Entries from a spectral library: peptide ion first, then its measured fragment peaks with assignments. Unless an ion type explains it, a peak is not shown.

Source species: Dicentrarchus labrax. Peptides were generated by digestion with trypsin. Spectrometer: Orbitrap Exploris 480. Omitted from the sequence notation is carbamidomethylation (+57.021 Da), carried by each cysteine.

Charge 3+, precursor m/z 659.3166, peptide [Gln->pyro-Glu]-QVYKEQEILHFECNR
Peak: 120.080 / 230 imm(F)
Peak: 136.076 / 708 imm(Y)
Peak: 175.119 / 117 y1
Peak: 183.113 / 154 a2
Peak: 211.107 / 39 b2
Peak: 240.097 / 49 internal EQ-18
Peak: 251.150 / 69 internal LH
Peak: 258.108 / 70 internal EQ
Peak: 285.134 / 48 internal HF
Peak: 292.166 / 186 internal YK
Peak: 369.137 / 73 internal EQE-18
Peak: 371.191 / 39 internal QEI
Peak: 387.149 / 80 internal EQE
Peak: 431.684 / 615 y6^2+
Peak: 449.190 / 137 y3
Peak: 488.226 / 129 y7^2+
Peak: 500.233 / 52 internal EQEI
Peak: 534.928 / 202 y12^3+
Peak: 544.767 / 87 y8^2+
Peak: 578.233 / 372 y4
Peak: 589.283 / 198 y13^3+
Peak: 609.292 / 55 y9^2+
Peak: 626.321 / 110 b10^2+
Peak: 631.308 / 142 b5
Peak: 653.314 / 79 prec-18^3+
Peak: 653.641 / 111 prec-17^3+
Peak: 664.314 / 74 y10-18^2+
Peak: 664.808 / 168 y10-17^2+
Peak: 673.320 / 127 y10^2+
Peak: 725.302 / 1000 y5
Peak: 728.835 / 183 y11-18^2+
Peak: 737.839 / 327 y11^2+
Peak: 759.368 / 84 b6
Peak: 793.381 / 50 y12-17^2+
Peak: 801.888 / 216 y12^2+
Peak: 862.362 / 674 y6
Peak: 883.419 / 54 y13^2+
Peak: 883.918 / 64 y13^2+ isotope
Peak: 888.410 / 295 b7
Peak: 975.446 / 295 y7
Peak: 1001.493 / 165 b8
Peak: 1086.579 / 49 a9
Peak: 1088.531 / 85 y8
Peak: 1114.577 / 186 b9
Peak: 1217.577 / 46 y9
Conf.: very high

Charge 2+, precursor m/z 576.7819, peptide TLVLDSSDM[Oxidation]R
Peak: 175.119 / 92 y1
Peak: 187.144 / 1000 a2
Peak: 215.139 / 898 b2
Peak: 258.156 / 105 y2-64
Peak: 314.208 / 155 b3
Peak: 322.154 / 100 y2
Peak: 547.244 / 119 y5-64
Peak: 611.244 / 167 y5
Peak: 662.273 / 217 y6-64
Peak: 726.271 / 308 y6
Peak: 775.357 / 362 y7-64
Peak: 839.356 / 362 y7
Peak: 874.427 / 310 y8-64
Peak: 938.418 / 252 y8
Conf.: very high

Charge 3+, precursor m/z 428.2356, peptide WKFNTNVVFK
Peak: 120.081 / 740 imm(F)
Peak: 129.102 / 810 y1-18
Peak: 130.086 / 325 y1-17
Peak: 147.113 / 769 y1
Peak: 159.092 / 642 imm(W)
Peak: 276.170 / 138 y2-18
Peak: 294.181 / 1000 y2
Peak: 298.156 / 223 b2-17
Peak: 313.186 / 56 internal NVV
Peak: 315.177 / 62 b2
Peak: 387.681 / 74 b6-17^2+
Peak: 393.249 / 517 y3
Peak: 492.318 / 345 y4
Peak: 540.298 / 85 y9-17^2+
Peak: 548.810 / 94 y9^2+
Peak: 559.270 / 83 b4-17
Peak: 576.295 / 62 b4
Peak: 589.339 / 72 y5-17
Peak: 606.362 / 161 y5
Peak: 660.324 / 75 b5-17
Peak: 677.347 / 58 b5
Peak: 707.416 / 51 y6
Peak: 774.369 / 69 b6-17
Peak: 791.395 / 59 b6
Peak: 804.439 / 57 y7-17
Peak: 821.461 / 88 y7
Conf.: very high